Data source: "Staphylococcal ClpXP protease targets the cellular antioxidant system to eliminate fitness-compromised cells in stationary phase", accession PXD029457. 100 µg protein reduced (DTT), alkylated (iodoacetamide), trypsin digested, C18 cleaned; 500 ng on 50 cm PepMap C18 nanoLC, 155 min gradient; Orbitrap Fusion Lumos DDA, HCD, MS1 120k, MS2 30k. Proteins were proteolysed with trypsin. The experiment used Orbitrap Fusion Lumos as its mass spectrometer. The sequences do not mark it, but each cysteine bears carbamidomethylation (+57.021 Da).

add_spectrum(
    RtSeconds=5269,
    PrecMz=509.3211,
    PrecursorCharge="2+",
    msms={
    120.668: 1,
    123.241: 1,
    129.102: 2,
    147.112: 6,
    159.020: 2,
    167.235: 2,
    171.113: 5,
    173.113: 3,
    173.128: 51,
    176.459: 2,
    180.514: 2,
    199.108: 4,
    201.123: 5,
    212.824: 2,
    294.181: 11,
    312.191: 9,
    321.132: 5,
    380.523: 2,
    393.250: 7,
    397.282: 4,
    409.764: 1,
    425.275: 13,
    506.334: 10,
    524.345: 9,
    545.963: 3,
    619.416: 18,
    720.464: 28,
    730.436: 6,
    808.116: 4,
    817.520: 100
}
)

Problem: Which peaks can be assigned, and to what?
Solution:
- 147.11: y1
- 294.18: y2
- 393.25: y3
- 506.33: y4
- 619.42: y5
- 720.46: y6
- 817.52: y7
- 201.12: b2
- 129.10: y1-H2O
- 173.13: a2
- 171.11: int(PT-CO)
- 199.11: int(PT)
- 312.19: int(IPT)
- 425.28: int(IPTL)
- 524.35: int(PTLIV)

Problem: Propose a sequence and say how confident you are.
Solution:
  SIPTLIVFK (99%)

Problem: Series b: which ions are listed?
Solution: b2.

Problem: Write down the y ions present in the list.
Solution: y1, y2, y3, y4, y5, y6 and y7.

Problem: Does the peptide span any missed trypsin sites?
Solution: Zero.